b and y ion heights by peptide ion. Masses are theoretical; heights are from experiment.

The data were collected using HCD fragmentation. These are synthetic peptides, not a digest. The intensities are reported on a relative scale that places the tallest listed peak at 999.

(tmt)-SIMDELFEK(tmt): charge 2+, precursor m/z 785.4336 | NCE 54
317.202	999	b1
376.276	160	y1
430.286	240	b2
505.318	40	y2
561.327	90	b3
652.387	20	y3
676.354	400	b4
805.396	90	b5
918.480	10	b6

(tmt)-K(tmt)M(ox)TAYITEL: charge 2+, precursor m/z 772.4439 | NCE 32
132.102	20	y1
261.145	50	y2
362.192	130	y3
453.778	310	b4(2+)
475.276	20	y4
535.309	999	b5(2+)
587.428	70	b1
591.852	939	b6(2+)
642.375	599	b7(2+)
706.897	559	b8(2+)
734.464	10	b2
835.511	10	b3
906.548	50	b4
1069.612	90	b5
1182.696	60	b6
1283.743	20	b7

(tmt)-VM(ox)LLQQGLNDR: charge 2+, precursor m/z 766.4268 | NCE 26
175.119	999	y1
290.146	40	y2
329.239	609	b1
404.189	70	y3
476.274	150	b2
517.273	30	y4
574.294	150	y5
589.358	150	b3
830.411	140	y7
830.501	110	b5
943.496	190	y8
958.559	160	b6
1015.581	70	b7
1056.580	200	y9
1128.665	100	b8
1203.615	240	y10
1242.708	50	b9
1357.735	340	b10

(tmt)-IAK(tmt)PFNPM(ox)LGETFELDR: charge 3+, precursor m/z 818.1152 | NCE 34
175.119	470	y1
290.146	40	y2
343.254	210	b1
386.278	460	b3(2+)
403.230	150	y3
414.291	110	b2
434.805	40	b4(2+)
508.339	190	b5(2+)
532.273	40	y4
565.360	999	b6(2+)
613.887	120	b7(2+)
662.316	150	y11(2+)
679.341	50	y5
687.404	170	b8(2+)
743.946	80	b9(2+)
771.549	180	b3
780.389	120	y6
836.978	50	b11(2+)
887.502	30	b12(2+)
909.431	50	y7
966.453	320	y8
1025.558	40	b14(2+)
1055.546	40	y16(2+)
1079.537	230	y9
1129.713	170	b6
1139.613	40	b16(2+)
1323.625	100	y11

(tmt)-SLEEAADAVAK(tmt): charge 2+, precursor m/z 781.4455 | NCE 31
317.202	330	b1
376.276	769	y1
430.286	280	b2
447.313	549	y2
546.381	250	y3
559.329	480	b3
617.418	859	y4
688.371	500	b4
732.445	320	y5
759.409	490	b5
803.482	220	y6
830.446	200	b6
874.520	310	y7
945.473	999	b7
1003.562	220	y8
1016.510	420	b8
1115.578	360	b9
1186.615	190	b10

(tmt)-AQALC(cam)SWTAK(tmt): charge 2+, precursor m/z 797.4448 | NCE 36
301.207	859	b1
376.276	849	y1
429.266	999	b2
447.313	709	y2
500.303	979	b3
548.361	699	y3
613.387	769	b4
734.440	340	y4
773.418	559	b5
821.472	470	y5
860.450	509	b6
981.503	799	y6
1046.529	340	b7
1094.587	539	y7
1147.577	360	b8
1165.624	400	y8
1218.614	200	b9
1293.682	420	y9

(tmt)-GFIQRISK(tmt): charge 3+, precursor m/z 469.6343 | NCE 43
287.192	390	b1
366.750	40	y4(2+)
376.276	320	y1
416.256	190	b5(2+)
430.779	30	y5(2+)
434.260	999	b2
463.308	799	y2
472.798	10	b6(2+)
487.321	50	y6(2+)
516.314	50	b7(2+)
547.344	440	b3
560.856	30	y7(2+)
576.392	290	y3
675.403	140	b4

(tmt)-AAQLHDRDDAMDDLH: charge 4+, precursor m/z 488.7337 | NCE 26
156.077	603	y1
269.161	396	y2
372.244	75	b2
375.727	38	b5(2+)
379.539	38	b8(3+)
384.188	38	y3
417.881	339	b9(3+)
441.560	113	b10(3+)
447.183	132	y11(3+)
484.877	38	y12(3+)
485.240	94	b11(3+)
499.215	113	y4
500.303	245	b3
523.582	207	b12(3+)
561.925	999	b13(3+)
599.619	38	b14(3+)
601.741	170	y10(2+)
613.387	94	b4
626.318	57	b9(2+)
630.255	57	y5
661.836	245	b10(2+)
670.270	207	y11(2+)
701.292	75	y6
726.812	38	y12(2+)
784.870	57	b12(2+)
842.383	339	b13(2+)

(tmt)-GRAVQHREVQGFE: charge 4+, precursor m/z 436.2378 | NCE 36
148.060	430	y1
222.150	30	b2(2+)
257.669	10	b3(2+)
287.192	20	b1
295.129	50	y2
345.544	50	b7(3+)
371.232	30	b5(2+)
388.558	240	b8(3+)
421.581	220	b9(3+)
439.762	30	b6(2+)
464.267	549	b10(3+)
483.274	999	b11(3+)
517.812	20	b7(2+)
532.297	80	b12(3+)
631.868	60	b9(2+)
695.897	60	b10(2+)
724.408	190	b11(2+)

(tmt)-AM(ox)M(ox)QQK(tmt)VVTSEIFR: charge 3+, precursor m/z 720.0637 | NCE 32
175.119	999	y1
301.207	375	b1
322.187	125	y2
435.271	749	y3
604.830	375	b6(2+)
651.346	250	y5
703.899	375	b8(2+)
718.427	250	y10(2+)
752.394	500	y6
754.422	125	b9(2+)
782.456	375	y11(2+)
851.462	749	y7
855.974	250	y12(2+)
862.460	874	b11(2+)
919.002	624	b12(2+)
929.492	250	y13(2+)
950.531	500	y8
992.536	375	b13(2+)

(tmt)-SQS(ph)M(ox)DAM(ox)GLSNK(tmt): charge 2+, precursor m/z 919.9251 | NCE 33
317.202	649	b1
376.276	869	y1
445.261	859	b2
490.319	739	y2
577.351	999	y3
612.259	70	b3
690.435	230	y4
747.456	939	y5
874.322	589	b5
894.492	270	y6
945.359	200	b6
965.529	839	y7
1080.556	160	y8
1227.591	100	y9
1262.500	70	b9

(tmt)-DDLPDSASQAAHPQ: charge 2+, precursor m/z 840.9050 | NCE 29
147.076	170	y1
244.129	999	y2
345.197	220	b1
381.188	310	y3
452.225	60	y4
460.224	619	b2
523.262	50	y5
573.308	500	b3
651.321	40	y6
670.361	30	b4
719.344	899	b12(2+)
767.870	120	b13(2+)
785.388	420	b5
872.420	100	b6
896.422	90	y9
943.457	200	b7
1030.489	150	b8
1108.502	100	y11
1158.548	180	b9
1221.586	70	y12
1229.585	350	b10
1300.622	919	b11
1437.681	110	b12

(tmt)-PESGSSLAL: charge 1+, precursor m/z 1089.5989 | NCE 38
327.223	20	b1
456.266	889	b2
543.298	430	b3
600.319	380	b4
687.351	649	b5
774.383	999	b6
887.467	490	b7
958.504	270	b8